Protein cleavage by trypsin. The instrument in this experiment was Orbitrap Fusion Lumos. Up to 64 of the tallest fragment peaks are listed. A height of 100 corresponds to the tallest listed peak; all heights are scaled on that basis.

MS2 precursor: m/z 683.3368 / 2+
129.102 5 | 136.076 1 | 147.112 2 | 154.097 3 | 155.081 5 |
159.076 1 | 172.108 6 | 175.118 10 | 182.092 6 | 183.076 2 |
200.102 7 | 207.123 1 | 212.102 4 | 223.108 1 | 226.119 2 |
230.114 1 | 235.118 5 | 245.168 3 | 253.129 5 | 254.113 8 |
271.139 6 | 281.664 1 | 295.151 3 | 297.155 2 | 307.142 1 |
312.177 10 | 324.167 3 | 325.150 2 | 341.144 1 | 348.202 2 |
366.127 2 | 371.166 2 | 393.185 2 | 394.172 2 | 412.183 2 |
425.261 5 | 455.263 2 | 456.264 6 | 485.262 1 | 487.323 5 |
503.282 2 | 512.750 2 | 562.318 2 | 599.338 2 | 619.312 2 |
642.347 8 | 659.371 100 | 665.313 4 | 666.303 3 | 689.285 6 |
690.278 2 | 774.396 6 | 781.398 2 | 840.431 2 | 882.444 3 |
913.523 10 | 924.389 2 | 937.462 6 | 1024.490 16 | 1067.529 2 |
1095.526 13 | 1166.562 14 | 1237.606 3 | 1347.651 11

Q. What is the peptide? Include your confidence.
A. QAAASYDPHIHR (confidence 99%)

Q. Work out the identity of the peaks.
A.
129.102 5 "unassigned" | 136.076 1 "imm Y" | 147.112 2 "unassigned" | 154.097 3 "unassigned" | 155.081 5 "unassigned" |
159.076 1 "internal AS" | 172.108 6 "a(2)+" | 175.118 10 "y(1)+" | 182.092 6 "b(2)-H2O+" | 183.076 2 "b(2)-NH3+" |
200.102 7 "b(2)+" | 207.123 1 "internal PH-CO" | 212.102 4 "internal AAS-H2O" | 223.108 1 "unassigned" | 226.119 2 "unassigned" |
230.114 1 "internal AAS" | 235.118 5 "internal PH" | 245.168 3 "unassigned" | 253.129 5 "b(3)-H2O+" | 254.113 8 "b(3)-NH3+" |
271.139 6 "b(3)+" | 281.664 1 "unassigned" | 295.151 3 "y(2)-NH3+" | 297.155 2 "unassigned" | 307.142 1 "unassigned" |
312.177 10 "y(2)+" | 324.167 3 "b(4)-H2O+" | 325.150 2 "b(4)-NH3+" | 341.144 1 "unassigned" | 348.202 2 "internal PHI" |
366.127 2 "internal SYD" | 371.166 2 "unassigned" | 393.185 2 "unassigned" | 394.172 2 "unassigned" | 412.183 2 "b(5)-NH3+" |
425.261 5 "y(3)+" | 455.263 2 "unassigned" | 456.264 6 "unassigned" | 485.262 1 "internal PHIH" | 487.323 5 "unassigned" |
503.282 2 "unassigned" | 512.750 2 "y(8)++" | 562.318 2 "y(4)+" | 599.338 2 "unassigned" | 619.312 2 "y(11)++" |
642.347 8 "y(5)-NH3+" | 659.371 100 "y(5)+" | 665.313 4 "unassigned" | 666.303 3 "unassigned" | 689.285 6 "b(7)-H2O+" |
690.278 2 "b(7)-NH3+" | 774.396 6 "y(6)+" | 781.398 2 "unassigned" | 840.431 2 "unassigned" | 882.444 3 "unassigned" |
913.523 10 "unassigned" | 924.389 2 "b(9)-NH3+" | 937.462 6 "y(7)+" | 1024.490 16 "y(8)+" | 1067.529 2 "unassigned" |
1095.526 13 "y(9)+" | 1166.562 14 "y(10)+" | 1237.606 3 "y(11)+" | 1347.651 11 "unassigned"

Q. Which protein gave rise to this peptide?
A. Amino acid transporter transmembrane domain-containing protein (g.17538, A0A1B6GB63, Cuerna arida), residues 49 to 60.

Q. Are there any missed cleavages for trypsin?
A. The peptide contains none.

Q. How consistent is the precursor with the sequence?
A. The theoretical value, m/z 683.3365, yields a relative error of +0.4 ppm.